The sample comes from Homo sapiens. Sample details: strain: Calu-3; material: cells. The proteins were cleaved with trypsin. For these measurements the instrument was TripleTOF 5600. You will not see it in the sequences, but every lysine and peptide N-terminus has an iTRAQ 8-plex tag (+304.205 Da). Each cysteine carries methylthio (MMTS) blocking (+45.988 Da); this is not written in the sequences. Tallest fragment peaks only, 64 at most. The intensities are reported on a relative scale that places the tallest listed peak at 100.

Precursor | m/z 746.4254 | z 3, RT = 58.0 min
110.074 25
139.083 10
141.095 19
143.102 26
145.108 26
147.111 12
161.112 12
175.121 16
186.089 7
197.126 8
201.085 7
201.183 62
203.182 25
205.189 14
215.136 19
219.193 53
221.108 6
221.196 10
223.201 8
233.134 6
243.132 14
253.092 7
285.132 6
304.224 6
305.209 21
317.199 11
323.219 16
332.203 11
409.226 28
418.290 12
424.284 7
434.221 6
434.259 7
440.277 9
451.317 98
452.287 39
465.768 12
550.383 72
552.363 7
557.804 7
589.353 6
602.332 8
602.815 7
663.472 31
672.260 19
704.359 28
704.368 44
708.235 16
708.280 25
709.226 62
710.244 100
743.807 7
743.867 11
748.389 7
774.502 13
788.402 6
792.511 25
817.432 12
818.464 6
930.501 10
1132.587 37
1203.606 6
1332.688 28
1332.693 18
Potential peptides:
1. FHDIISDAEIEIVK (99%)
Modified residues: only the fixed ones; Monoisotopic mass: 2236.2565 Da; Mass error: -0.9 ppm; Cleavages seen: 10 of 13; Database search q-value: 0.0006; Protein match: Prolyl 4-hydroxylase subunit alpha-1 (P4HA1, P13674); Species: Homo sapiens; Precursor neutral mass: 2236.254 Da
Labelled peaks: {"110.07": "immonium H", "409.23": "b4^2+", "424.28": "a1", "451.32": "y1", "452.29": "b1", "465.77": "b5^2+", "550.38": "y2", "557.80": "b7-H2O^2+", "602.33": "y8-NH3^2+", "663.47": "y3", "704.37": "b3", "774.50": "y4-H2O", "792.51": "y4", "1132.59": "b7", "1332.69": "b9"}